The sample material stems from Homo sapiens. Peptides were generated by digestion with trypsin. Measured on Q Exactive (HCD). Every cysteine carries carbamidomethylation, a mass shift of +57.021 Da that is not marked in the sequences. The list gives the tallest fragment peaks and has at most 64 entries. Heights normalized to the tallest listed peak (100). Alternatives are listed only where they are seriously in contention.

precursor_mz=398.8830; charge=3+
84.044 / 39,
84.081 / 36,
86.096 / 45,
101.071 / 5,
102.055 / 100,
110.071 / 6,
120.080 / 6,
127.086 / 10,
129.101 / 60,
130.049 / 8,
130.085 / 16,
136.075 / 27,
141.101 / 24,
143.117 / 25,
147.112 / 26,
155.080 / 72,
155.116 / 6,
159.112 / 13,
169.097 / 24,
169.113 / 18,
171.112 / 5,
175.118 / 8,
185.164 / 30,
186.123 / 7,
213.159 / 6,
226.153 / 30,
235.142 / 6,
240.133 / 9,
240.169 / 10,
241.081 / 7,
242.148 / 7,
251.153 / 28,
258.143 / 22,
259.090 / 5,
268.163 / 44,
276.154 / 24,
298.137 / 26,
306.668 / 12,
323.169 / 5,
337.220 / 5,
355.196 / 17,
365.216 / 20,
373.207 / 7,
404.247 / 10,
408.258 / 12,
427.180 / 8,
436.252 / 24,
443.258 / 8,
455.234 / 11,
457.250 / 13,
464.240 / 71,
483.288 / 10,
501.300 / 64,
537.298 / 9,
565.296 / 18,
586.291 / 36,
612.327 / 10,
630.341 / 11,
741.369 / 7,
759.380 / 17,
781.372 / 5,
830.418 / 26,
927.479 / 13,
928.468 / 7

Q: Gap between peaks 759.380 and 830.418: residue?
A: For a gap of 71.038, the match is alanine (A), with residue mass 71.037.

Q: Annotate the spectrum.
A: 147.112 (y1), 276.154 (y2), 404.247 (y3), 501.300 (y4), 251.153 (y4++), 630.341 (y5), 759.380 (y6), 830.418 (y7), 927.479 (y8), 464.240 (y8++), 155.080 (b2), 268.163 (b3), 365.216 (b4), 436.252 (b5), 565.296 (b6), 129.101 (y1-H2O), 130.085 (y1-NH3), 258.143 (y2-H2O), 483.288 (y4-H2O), 242.148 (y4-H2O++), 612.327 (y5-H2O), 306.668 (y5-H2O++), 741.369 (y6-H2O), 455.234 (y8-H2O++), 127.086 (a2), 240.169 (a3), 337.220 (a4), 408.258 (a5), 537.298 (a6), 141.101 (int PA-CO), 143.117 (int GL-CO), 169.097 (int PA), 171.112 (int GL), 226.153 (int PK), 241.081 (int EE-H2O), 259.090 (int EE), 298.137 (int PAE), 355.196 (int EPK), 427.180 (int PAEE), 84.044 (immonium E-H2O), 84.081 (immonium K-NH3), 86.096 (immonium L/I), 102.055 (immonium E)

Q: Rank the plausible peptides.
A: PGLPAEEPKEK (confident, 99%)

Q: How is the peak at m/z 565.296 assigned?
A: At m/z 565.296 the ion is b6, which denotes the first 6 residues (PGLPAE), charge 1+.